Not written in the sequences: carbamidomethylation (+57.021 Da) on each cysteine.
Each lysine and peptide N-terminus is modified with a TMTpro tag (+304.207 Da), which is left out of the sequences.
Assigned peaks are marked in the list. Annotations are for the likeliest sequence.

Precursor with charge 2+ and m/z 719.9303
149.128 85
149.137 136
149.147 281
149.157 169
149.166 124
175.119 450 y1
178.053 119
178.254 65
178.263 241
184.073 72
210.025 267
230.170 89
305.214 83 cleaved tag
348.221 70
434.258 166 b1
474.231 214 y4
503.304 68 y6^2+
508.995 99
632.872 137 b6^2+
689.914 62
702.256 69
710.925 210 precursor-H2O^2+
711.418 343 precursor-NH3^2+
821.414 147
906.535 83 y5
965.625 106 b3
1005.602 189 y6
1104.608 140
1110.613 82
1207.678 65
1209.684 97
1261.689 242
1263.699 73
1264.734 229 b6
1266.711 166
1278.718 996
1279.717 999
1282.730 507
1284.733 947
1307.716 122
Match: EVKPSDR, 90%
PTMs: only the fixed ones | Mass error: +1.6 ppm | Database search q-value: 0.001 | From protein: Titin (Ttn, A2ASS6) | Organism: Mus musculus | Observed mass: 1437.846 Da

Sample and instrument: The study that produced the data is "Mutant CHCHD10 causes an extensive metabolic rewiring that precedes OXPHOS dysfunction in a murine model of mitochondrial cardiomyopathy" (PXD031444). This sample is of Mus musculus origin. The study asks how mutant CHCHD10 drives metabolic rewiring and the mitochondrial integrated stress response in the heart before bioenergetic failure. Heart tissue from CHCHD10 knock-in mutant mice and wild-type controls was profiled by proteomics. The sample: material: heart. Digestion was done with trypsin. Instrument and fragmentation method: Orbitrap Fusion Lumos, HCD.